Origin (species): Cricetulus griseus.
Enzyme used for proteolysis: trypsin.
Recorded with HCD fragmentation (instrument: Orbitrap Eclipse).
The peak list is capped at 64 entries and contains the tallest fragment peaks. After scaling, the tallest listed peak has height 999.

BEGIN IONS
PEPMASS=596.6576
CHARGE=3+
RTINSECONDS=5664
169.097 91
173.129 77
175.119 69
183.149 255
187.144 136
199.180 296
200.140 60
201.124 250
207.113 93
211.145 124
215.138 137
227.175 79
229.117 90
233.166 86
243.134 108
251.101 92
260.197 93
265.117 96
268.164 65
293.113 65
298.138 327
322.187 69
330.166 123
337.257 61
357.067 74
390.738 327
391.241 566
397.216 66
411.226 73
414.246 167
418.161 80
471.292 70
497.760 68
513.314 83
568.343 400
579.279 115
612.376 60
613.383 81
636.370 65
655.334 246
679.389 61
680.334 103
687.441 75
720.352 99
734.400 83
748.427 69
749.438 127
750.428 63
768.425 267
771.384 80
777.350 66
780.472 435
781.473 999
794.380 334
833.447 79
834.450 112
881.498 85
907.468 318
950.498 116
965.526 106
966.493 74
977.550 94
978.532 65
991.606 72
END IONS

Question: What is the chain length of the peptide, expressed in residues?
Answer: 16 residues long.

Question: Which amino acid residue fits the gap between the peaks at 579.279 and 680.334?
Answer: For a gap of 101.055, the match is threonine (T), with residue mass 101.048.

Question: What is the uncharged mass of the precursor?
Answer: The neutral mass is 1786.951 Da, from (m/z − 1.00728) × 3.

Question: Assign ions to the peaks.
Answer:
m/z 260.197: y2 +LK
m/z 579.279: y5 +TCD
m/z 680.334: y6 +T
m/z 794.380: y7 +N
m/z 907.468: y8 +L
m/z 229.117: b2 +DL
m/z 655.334: b6
m/z 768.425: b7 +L
m/z 881.498: b8 +L
m/z 777.350: y7-NH3
m/z 750.428: b7-H2O
m/z 977.550: b9-NH3
m/z 201.124: a2

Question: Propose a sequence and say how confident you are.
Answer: DLKPSNLLLNTTCDLK
Confidence: very likely, 95%

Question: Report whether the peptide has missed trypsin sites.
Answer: None.

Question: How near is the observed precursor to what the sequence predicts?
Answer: With a calculated m/z of 596.6572, the error comes to +0.6 ppm.

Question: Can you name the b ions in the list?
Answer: b2, b6, b7 and b8.

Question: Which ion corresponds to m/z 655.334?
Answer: Assignment for m/z 655.334: b6, i.e. the first 6 residues (DLKPSN), charge 1+.